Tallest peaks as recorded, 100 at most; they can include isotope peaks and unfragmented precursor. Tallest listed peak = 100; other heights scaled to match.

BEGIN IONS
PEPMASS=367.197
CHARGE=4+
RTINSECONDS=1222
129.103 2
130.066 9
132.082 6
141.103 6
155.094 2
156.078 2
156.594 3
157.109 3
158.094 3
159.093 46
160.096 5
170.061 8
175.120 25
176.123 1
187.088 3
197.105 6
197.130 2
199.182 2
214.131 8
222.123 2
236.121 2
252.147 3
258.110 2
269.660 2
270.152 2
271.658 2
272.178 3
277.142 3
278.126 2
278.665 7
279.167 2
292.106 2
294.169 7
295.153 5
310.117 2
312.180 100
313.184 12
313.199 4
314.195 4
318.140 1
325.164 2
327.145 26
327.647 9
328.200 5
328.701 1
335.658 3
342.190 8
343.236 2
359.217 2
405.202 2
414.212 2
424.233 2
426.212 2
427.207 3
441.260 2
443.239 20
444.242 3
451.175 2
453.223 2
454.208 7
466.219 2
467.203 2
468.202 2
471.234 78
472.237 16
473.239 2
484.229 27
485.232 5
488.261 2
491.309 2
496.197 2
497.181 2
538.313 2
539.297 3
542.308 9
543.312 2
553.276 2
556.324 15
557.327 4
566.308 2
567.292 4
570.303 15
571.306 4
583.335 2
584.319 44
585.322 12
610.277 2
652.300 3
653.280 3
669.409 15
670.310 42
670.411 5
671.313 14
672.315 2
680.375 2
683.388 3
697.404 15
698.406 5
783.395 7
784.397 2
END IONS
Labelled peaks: 175.12 y1, 312.18 y2, 156.59 y2(2+), 427.21 y3, 484.23 y4, 670.31 y5, 335.66 y5(2+), 783.40 y6, 313.20 b3, 441.26 b4, 570.30 b5, 683.39 b6, 157.11 y1-H2O, 158.09 y1-NH3, 294.17 y2-H2O, 295.15 y2-NH3, 466.22 y4-H2O, 467.20 y4-NH3, 652.30 y5-H2O, 653.28 y5-NH3, 327.15 y5-NH3(2+), 424.23 b4-NH3, 553.28 b5-NH3, 277.14 b5-NH3(2+), 129.10 a2, 542.31 a5, 214.13 int(GR), 258.11 int(QE), 310.12 int(GDH), 342.19 int(GRQ), 414.21 int(RQE), 471.23 int(GRQE), 496.20 int(WGDH), 159.09 W immonium, 160.10 W immonium+i, 176.12 y1+i, 313.18 y2+i, 327.65 y5-NH3(2+)+i, 472.24 int(GRQE)+i, 473.24 int(GRQE)+2i, 485.23 y4+i, 543.31 a5+i, 571.31 b5+i, 671.31 y5+i, 672.32 y5+2i, 784.40 y6+i
Ranking:
1. VGRQEIIWGDHR, near certain
Molecular formula: C64H100N22O18
Theoretical neutral mass: 1464.7586 Da
Matched intensity: 66%
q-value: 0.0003
Neutral mass: 1464.759 Da
Residues the ladder does not order: V1-R3

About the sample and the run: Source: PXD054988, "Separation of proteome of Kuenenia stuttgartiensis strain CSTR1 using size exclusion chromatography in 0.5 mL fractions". The sample comes from Candidatus Kuenenia stuttgartensis. The sample: run type: fraction series; strain: CSTR1; material: cell extract; extract: size exclusion fraction F3 (0.5 mL); fraction: F3. Cleaved with trypsin. Run on Orbitrap Fusion, fragmented with HCD.